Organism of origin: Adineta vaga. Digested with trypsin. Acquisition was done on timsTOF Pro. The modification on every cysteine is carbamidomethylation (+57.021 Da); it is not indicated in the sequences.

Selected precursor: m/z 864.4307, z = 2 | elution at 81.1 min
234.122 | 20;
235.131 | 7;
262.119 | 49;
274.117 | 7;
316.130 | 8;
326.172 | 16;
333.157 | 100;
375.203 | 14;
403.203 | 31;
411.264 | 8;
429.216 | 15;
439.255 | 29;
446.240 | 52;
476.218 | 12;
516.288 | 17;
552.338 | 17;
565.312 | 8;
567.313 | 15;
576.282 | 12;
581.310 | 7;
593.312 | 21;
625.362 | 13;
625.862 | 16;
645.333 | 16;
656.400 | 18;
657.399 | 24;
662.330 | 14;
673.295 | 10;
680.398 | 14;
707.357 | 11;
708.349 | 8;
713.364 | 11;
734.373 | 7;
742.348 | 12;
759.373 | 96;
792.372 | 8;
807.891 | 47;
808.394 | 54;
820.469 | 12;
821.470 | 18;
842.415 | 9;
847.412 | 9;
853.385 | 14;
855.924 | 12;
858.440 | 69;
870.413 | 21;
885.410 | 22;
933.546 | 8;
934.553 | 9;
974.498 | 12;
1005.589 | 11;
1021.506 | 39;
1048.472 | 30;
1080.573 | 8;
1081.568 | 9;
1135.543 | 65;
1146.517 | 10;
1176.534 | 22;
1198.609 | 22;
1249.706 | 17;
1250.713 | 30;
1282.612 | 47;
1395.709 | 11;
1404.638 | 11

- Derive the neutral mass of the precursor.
  1726.847 Da, calculated as (m/z − 1.00728) × 2.

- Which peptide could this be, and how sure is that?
  1. NFALFNYVNELNNR (0.99)

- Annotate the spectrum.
  403.203 y3
516.288 y4
645.333 y5
759.373 y6
858.440 y7
1021.506 y8
1135.543 y9
1282.612 y10
1395.709 y11
262.119 b2
333.157 b3
446.240 b4
593.312 b5
707.357 b6
870.413 b7
742.348 y6-17
316.130 b3-17
429.216 b4-17
576.282 b5-17
853.385 b7-17
234.122 a2
565.312 a5
842.415 a7
855.924 parent-17^2
375.203 int(LFN)

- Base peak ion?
  m/z 333.157 is identified as b3, representing the first 3 residues (NFA), charge 1+.